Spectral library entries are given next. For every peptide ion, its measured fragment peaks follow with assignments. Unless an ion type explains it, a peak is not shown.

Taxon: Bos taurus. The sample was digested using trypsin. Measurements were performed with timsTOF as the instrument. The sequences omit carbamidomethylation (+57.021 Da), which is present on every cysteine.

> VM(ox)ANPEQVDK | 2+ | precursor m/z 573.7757
247.109 10 b2
318.146 11 b3
343.199 7 y3-H2O
355.157 9 int PEQ
361.208 6 y3
432.197 16 b4
471.254 10 y4-H2O
472.204 7 int EQVD
472.245 10 y4-NH3
489.264 12 y4
492.243 16 y9-CH4SO++
515.727 13 y9-NH3++
524.236 12 y9++
541.777 17 precursor-CH4SO++
618.307 8 y5
640.269 8 b6-H2O
715.371 40 y6
786.331 7 b7
812.377 16 y7-NH3
829.414 16 y7
900.439 100 y8
1047.471 28 y9
Match probability: 99%

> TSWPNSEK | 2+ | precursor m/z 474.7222
372.166 6 y6-NH3++
459.228 15 y4-H2O
460.196 17 y4-NH3
466.207 15 precursor-NH3++
477.234 5 y4
557.259 6 y5-NH3
574.278 100 y5
760.354 45 y6
847.395 10 y7
Match probability: 99%

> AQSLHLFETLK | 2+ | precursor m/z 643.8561
287.135 8 b3
519.264 8 b5-H2O
535.801 7 y9-NH3++
544.311 16 y9++
599.329 11 y10-H2O++
622.363 7 a6
632.350 6 b6-H2O
635.352 17 precursor-NH3++
637.355 28 y5
650.362 17 b6
732.419 6 y6-H2O
750.432 12 y6
797.437 8 b7
887.495 64 y7
926.467 15 b8
1000.573 5 y8
1009.496 30 b9-H2O
1069.600 9 y9-H2O
1087.625 4 y9
1123.591 4 b10-NH3
1140.596 23 b10
1286.710 100 precursor
Match probability: 99%

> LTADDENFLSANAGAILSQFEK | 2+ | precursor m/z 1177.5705
401.198 5 b4
423.224 3 y3
474.144 2 int DDEN
516.227 1 b5
551.277 2 y4
638.308 12 y5
742.296 3 b7-NH3
751.384 1 y6
759.318 3 b7
864.488 1 y7
878.387 2 a8
889.349 2 b8-NH3
906.383 1 b8
991.464 2 a9
1002.451 2 b9-NH3
1019.469 12 b9
1063.595 2 y10
1088.484 1 b10-H2O
1106.491 2 b10
1169.065 6 precursor-NH3++
1248.653 2 y12
1291.580 2 b12
1585.746 1 b16-H2O
2354.133 100 precursor
Match probability: 99%